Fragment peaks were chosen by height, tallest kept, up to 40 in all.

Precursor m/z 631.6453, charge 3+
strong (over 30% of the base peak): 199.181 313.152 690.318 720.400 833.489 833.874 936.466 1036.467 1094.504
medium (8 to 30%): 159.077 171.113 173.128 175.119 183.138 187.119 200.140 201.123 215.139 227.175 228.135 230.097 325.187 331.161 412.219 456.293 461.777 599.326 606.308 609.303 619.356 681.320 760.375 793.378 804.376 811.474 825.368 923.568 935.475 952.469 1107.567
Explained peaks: 175.12 = y1; 760.38 = y6; 1094.50 = y9; 690.32 = y12^2; 833.87 = y15^2; 227.18 = b2; 681.32 = y12-18^2; 825.37 = y15-17^2; 199.18 = a2
Peptide call: LIGTEGDIGSW(+3.99)GHEYVR [uncertain]
Measured neutral mass: 1891.914 Da

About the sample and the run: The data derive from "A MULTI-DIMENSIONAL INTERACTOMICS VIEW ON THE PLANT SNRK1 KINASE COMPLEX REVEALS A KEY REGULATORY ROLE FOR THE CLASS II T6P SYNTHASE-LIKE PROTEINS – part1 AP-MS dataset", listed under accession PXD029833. The sample was taken from Arabidopsis thaliana. For digestion, trypsin was used.